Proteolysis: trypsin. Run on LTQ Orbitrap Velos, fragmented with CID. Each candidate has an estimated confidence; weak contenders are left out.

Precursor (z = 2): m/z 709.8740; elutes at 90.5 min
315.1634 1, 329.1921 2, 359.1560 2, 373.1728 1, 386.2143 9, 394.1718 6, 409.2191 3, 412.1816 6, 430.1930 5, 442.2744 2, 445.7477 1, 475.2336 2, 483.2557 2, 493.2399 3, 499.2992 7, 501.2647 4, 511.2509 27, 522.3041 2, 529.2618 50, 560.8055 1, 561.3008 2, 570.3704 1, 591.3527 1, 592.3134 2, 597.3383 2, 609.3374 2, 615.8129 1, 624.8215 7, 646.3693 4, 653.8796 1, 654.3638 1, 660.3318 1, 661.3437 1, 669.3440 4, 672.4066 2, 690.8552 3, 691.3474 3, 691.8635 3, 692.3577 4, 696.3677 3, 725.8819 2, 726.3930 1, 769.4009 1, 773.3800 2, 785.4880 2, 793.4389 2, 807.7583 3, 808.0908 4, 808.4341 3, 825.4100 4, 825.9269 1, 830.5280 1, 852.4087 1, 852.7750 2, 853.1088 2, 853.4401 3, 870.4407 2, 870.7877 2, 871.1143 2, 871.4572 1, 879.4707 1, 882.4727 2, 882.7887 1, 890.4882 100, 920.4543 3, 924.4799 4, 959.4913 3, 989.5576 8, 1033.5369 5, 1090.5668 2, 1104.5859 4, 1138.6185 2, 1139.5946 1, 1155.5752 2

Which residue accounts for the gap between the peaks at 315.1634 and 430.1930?
A gap of 115.0296 fits aspartate (D), residue mass 115.0269.

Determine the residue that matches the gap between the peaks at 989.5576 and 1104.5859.
Observed 115.0283, residue mass 115.0269, matched to aspartate (D).

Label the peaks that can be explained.
y_3 +GPR at 329.1921 | y_4 +G at 386.2143 | y_5 +L at 499.2992 | y_6 +F at 646.3693 | y_7 +F at 793.4389 | y_8 +P at 890.4882 | y_8(2+) at 445.7477 | y_9 +V at 989.5576 | y_10 +D at 1104.5859 | y_12(2+) +GS at 624.8215 | b_4 at 315.1634 | b_5 +D at 430.1930 | b_6 +V at 529.2618 | b_8 +PF at 773.3800 | b_9 +F at 920.4543 | b_10 +L at 1033.5369 | b_11 +G at 1090.5668 | y_12-H2O(2+) at 615.8129 | b_5-H2O at 412.1816 | b_6-H2O at 511.2509 | a_6 at 501.2647 | internal GSDV at 359.1560 | internal LGSD at 373.1728

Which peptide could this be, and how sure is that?
GLGSDVPFFLGGPR
Match probability: 99%

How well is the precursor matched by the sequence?
Error -1.4 ppm vs. calculated m/z 709.8750.

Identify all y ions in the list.
y3, y4, y5, y6, y7, y8, y9, y10 and y12.

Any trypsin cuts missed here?
It has none.

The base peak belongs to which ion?
m/z 890.4882, ion y_8, the last 8 residues (PFFLGGPR), charge 1+.